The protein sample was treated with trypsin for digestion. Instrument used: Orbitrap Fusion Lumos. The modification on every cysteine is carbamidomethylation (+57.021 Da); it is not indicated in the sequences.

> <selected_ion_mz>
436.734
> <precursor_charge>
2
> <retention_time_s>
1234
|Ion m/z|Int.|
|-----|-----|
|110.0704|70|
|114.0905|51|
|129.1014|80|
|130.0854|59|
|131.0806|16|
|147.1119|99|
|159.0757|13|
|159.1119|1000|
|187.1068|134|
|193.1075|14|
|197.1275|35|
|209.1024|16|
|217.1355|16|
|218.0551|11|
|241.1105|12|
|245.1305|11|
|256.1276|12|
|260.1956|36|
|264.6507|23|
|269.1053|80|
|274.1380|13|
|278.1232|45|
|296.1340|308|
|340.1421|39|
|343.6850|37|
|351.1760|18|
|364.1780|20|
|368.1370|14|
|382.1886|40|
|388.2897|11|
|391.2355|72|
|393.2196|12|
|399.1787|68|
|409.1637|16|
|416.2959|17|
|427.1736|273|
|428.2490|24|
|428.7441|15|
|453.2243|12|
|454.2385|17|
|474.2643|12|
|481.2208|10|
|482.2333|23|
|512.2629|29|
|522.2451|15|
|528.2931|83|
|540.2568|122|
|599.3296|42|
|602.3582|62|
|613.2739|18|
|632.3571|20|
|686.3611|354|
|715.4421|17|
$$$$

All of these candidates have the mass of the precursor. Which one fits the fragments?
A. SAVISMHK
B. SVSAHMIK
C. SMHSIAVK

B, that is, SVSAHMIK. Tally of matched b and y ions: 3 for A, 13 for B and 2 for C.

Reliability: secure, 99%
Ion assignments: 159.1119 = a2+ | 686.3611 = y6+ | 296.1340 = internal-SAH | 427.1736 = internal-SAHM | 187.1068 = b2+ | 147.1119 = y1+ | 528.2931 = y4+ | 129.1014 = y1-H2O+ | 269.1053 = internal-HM | 391.2355 = y3+ | 110.0704 = immonium H | 130.0854 = y1-NH3+ | 278.1232 = internal-SAH-H2O | 599.3296 = y5+ | 382.1886 = internal-HMI | 340.1421 = internal-AHM | 343.6850 = y6++ | 260.1956 = y2+ | 482.2333 = b5+ | 264.6507 = y4++ | 613.2739 = b6+ | 454.2385 = a5+ | 217.1355 = internal-MI-CO | 209.1024 = internal-AH | 131.0806 = internal-SA-CO | 274.1380 = b3+ | 159.0757 = internal-SA | 393.2196 = y7++ | 256.1276 = b3-H2O+ | 241.1105 = internal-HM-CO | 453.2243 = internal-AHMI | 245.1305 = internal-MI